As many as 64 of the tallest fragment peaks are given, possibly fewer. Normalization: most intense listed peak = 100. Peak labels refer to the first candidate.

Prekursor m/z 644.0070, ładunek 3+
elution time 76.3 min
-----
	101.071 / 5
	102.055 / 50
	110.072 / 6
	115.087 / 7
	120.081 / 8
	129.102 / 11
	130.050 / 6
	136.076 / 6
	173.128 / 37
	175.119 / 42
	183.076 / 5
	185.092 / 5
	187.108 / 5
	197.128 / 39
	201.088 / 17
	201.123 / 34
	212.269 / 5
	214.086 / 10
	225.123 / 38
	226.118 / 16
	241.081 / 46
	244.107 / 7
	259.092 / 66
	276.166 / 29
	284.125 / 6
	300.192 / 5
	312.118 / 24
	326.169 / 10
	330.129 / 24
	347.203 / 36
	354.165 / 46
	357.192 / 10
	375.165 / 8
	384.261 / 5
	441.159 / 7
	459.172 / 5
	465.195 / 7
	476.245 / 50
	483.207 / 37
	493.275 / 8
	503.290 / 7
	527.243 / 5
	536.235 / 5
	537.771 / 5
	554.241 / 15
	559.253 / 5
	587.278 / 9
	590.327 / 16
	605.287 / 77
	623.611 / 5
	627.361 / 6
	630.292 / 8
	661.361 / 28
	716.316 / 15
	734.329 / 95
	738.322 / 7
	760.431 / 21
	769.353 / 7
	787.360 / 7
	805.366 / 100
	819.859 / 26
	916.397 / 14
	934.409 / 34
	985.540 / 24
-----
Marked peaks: 101.071 = immonium Q, 136.076 = immonium Y, 173.128 = a2, 175.119 = y1, 201.123 = b2, 300.192 = b3, 493.275 = y10++, 503.290 = y5, 590.327 = y6, 661.361 = y7, 760.431 = y8, 985.540 = y10
Candidate: TVVSPSPYNPQVASGTLGR
Probability: 90%
Chemical formula: C84H136N24O28
Monoisotopic mass: 1928.9956 Da
Precursor error: +1.9 ppm
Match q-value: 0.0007
Protein's organism: Mus musculus
Measured neutral mass: 1928.999 Da
Order taken from the database: T1-V2, S4-N9, P10-Q11, G15-G18

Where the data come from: Species in the dataset: Mus musculus and Rattus norvegicus. Sample conditions: material: brain membrane fraction; treatment: none (input membranes); method: Q Exactive HF-X, HCD top25. The protease here was trypsin. Ions fragmented via HCD.